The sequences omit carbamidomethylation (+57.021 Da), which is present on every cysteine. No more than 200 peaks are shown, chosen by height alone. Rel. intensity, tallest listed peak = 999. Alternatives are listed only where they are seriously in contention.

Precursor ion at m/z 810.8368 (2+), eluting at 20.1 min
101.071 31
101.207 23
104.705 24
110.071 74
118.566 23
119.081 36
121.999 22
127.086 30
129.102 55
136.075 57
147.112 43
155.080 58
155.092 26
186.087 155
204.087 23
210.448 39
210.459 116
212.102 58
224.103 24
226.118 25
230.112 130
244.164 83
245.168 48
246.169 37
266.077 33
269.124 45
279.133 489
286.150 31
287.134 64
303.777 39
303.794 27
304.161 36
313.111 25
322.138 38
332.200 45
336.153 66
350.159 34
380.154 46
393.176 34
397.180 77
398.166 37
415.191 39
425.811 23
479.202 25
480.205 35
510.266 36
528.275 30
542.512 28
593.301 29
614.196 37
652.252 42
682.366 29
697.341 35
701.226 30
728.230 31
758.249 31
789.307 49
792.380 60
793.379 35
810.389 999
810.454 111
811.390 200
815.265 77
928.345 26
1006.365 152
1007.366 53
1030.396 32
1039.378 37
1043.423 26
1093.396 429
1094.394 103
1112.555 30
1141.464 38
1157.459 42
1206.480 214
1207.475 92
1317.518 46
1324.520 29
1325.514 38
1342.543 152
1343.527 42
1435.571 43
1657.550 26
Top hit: ANTQISGCHGDSGGPY, probability 0.99
PTMs: only the fixed ones; Calculated mass: 1619.6634 Da; Error: -2.7 ppm; Matched intensity: 50%; Bonds covered: 11 of 15; Neutral mass: 1619.659 Da; Cleavage: one end was not made by the enzyme; Stretches of unproven order: A1-N2, G7-C8, G10-D11, P15-Y16
Assigned peaks: 101.071 = imm. Q, 110.071 = imm. H, 127.086 = int. GP-CO, 136.075 = imm. Y, 155.080 = int. GP, 186.087 = b2, 212.102 = int. GGP, 230.112 = int. TQ, 269.124 = b3-H2O, 279.133 = y2, 287.134 = b3, 336.153 = y3, 393.176 = y4, 397.180 = b4-H2O, 398.166 = b4-NH3, 415.191 = b4, 480.205 = y5, 510.266 = b5-H2O, 528.275 = b5, 652.252 = y7, 789.307 = y8, 1006.365 = y10, 1007.366 = y10 13C, 1093.396 = y11, 1094.394 = y11 13C, 1141.464 = b11, 1206.480 = y12, 1207.475 = y12 13C, 1317.518 = y13-NH3, 1324.520 = b14-H2O, 1325.514 = b14-NH3, 1342.543 = b14, 1435.571 = y14

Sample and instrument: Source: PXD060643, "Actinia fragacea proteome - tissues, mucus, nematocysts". Derived from Actinia fragacea. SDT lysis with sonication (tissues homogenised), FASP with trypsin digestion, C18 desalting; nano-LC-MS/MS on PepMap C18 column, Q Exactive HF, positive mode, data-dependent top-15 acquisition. Recorded for this sample: extract: SDT buffer protein extract, trypsin digest. Proteolysis was carried out with trypsin. Setup: Q Exactive HF, HCD.